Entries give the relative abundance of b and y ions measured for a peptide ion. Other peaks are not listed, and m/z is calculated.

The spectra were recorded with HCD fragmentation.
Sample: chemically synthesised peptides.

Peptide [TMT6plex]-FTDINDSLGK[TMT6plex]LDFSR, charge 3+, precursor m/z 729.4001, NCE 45
175.119(430) "y1",
262.151(90) "y2",
377.239(240) "b1",
409.219(799) "y3",
478.286(120) "b2",
524.246(90) "y4",
526.309(20) "y7++",
582.851(10) "y8++",
593.313(999) "b3",
626.367(100) "y9++",
637.330(60) "y5",
706.397(160) "b4",
740.901(10) "y11++",
775.435(20) "b10++",
797.444(20) "y12++",
820.440(70) "b5",
889.490(20) "b12++",
935.467(170) "b6",
1006.541(10) "b14++",
1022.499(50) "b7",
1051.610(40) "y7",
1135.583(10) "b8",
1164.694(20) "y8",
1192.605(30) "b9",
1251.726(30) "y9",
1366.753(20) "y10",
1480.796(20) "y11"

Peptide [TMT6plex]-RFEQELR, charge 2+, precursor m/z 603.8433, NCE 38
175.119(639) "y1",
288.203(999) "y2",
386.271(130) "b1",
395.724(40) "b4++",
417.246(20) "y3",
460.245(190) "b5++",
516.787(140) "b6++",
533.340(20) "b2",
545.304(150) "y4",
662.382(120) "b3",
674.347(30) "y5",
790.441(60) "b4",
821.415(150) "y6",
919.484(350) "b5"

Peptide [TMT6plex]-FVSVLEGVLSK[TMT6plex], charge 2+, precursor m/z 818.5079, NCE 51
376.276(130) "y1",
377.239(999) "b1",
463.308(160) "y2",
476.307(450) "b2",
563.339(599) "b3",
576.392(70) "y3",
662.407(160) "b4",
732.482(20) "y5",
775.492(60) "b5",
904.534(30) "b6",
961.556(30) "b7"

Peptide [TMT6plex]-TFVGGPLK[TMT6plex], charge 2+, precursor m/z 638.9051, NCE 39
331.218(879) "b1",
376.276(779) "y1",
478.286(939) "b2",
577.355(490) "b3",
586.413(460) "y3",
634.376(310) "b4",
643.434(410) "y4",
691.398(340) "b5",
700.456(999) "y5",
788.450(50) "b6",
799.524(320) "y6",
901.534(120) "b7",
946.592(240) "y7"

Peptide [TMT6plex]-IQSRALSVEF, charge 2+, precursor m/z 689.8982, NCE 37
166.086(200) "y1",
295.129(60) "y2",
343.254(260) "b1",
393.245(80) "b5++",
394.197(10) "y3",
411.229(20) "y7++",
449.787(140) "b6++",
471.313(250) "b2",
481.229(10) "y4",
493.303(490) "b7++",
542.837(310) "b8++",
558.345(80) "b3",
607.359(999) "b9++",
714.446(60) "b4",
785.483(40) "b5",
821.452(50) "y7",
898.567(50) "b6",
908.484(120) "y8",
985.599(140) "b7",
1036.542(370) "y9",
1084.668(60) "b8",
1213.710(40) "b9"

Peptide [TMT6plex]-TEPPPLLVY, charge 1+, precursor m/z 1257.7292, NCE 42
182.081(60) "y1",
281.150(50) "y2",
331.218(959) "b1",
460.260(999) "b2",
557.313(599) "b3",
604.370(50) "y5",
654.366(110) "b4",
701.423(400) "y6",
751.419(30) "b5",
798.476(50) "y7",
864.503(60) "b6"

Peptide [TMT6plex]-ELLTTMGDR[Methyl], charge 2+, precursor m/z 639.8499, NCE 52
189.135(879) "y1",
304.162(30) "y2",
359.213(999) "b1",
361.183(40) "y3",
472.297(529) "b2",
492.223(40) "y4",
585.381(190) "b3",
593.271(20) "y5",
686.429(50) "b4",
694.319(20) "y6"